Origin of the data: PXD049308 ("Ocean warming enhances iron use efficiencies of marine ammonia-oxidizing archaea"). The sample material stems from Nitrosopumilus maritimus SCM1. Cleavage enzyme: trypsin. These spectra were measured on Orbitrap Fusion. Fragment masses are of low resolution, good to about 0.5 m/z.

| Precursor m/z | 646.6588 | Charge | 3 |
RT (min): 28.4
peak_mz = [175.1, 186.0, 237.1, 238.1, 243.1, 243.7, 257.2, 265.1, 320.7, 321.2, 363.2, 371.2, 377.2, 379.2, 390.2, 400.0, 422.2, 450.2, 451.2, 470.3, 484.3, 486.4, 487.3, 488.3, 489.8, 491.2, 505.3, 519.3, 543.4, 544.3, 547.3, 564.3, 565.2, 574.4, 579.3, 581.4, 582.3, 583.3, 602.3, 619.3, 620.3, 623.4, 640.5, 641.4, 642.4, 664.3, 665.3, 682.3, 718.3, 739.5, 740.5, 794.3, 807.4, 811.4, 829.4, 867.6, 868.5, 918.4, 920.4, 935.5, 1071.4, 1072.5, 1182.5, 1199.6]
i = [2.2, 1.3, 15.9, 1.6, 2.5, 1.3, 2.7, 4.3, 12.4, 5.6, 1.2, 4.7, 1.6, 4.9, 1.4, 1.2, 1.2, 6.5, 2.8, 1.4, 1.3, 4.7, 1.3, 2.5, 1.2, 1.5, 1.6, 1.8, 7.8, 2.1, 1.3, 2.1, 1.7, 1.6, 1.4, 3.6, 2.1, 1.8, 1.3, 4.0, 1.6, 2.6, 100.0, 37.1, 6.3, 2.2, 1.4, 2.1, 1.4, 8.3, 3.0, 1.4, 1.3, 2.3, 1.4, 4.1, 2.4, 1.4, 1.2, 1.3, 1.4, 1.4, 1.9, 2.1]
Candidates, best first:
* TYNAMTFNQQVPGPTLR, probability 99%
Modified residues: none | Molecular formula: C85H132N24O26S | Error: +4.1 ppm | Bond coverage: 11 of 16 | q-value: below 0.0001 | Protein: Copper-containing nitrite reductase (Nmar_1667, A9A1P8) | Residues: 97-113 | Observed mass: 1936.955 Da | Stretches of unproven order: T1-Y2, F7-Q9, P14-L16
Fragment matches: 175.1 is y1, 237.1 is a2, 265.1 is b2, 320.7 is y6++, 371.2 is y3-H2O, 379.2 is b3, 450.2 is b4, 451.2 is b4 13C, 486.4 is y4, 487.3 is y4 13C, 543.4 is y5, 544.3 is y5 13C, 564.3 is b5-NH3, 581.4 is b5, 623.4 is y6-NH3, 640.5 is y6, 641.4 is y6 13C, 664.3 is b6-H2O, 682.3 is b6, 739.5 is y7, 740.5 is y7 13C, 811.4 is b7-H2O, 867.6 is y8, 868.5 is y8 13C, 1199.6 is b10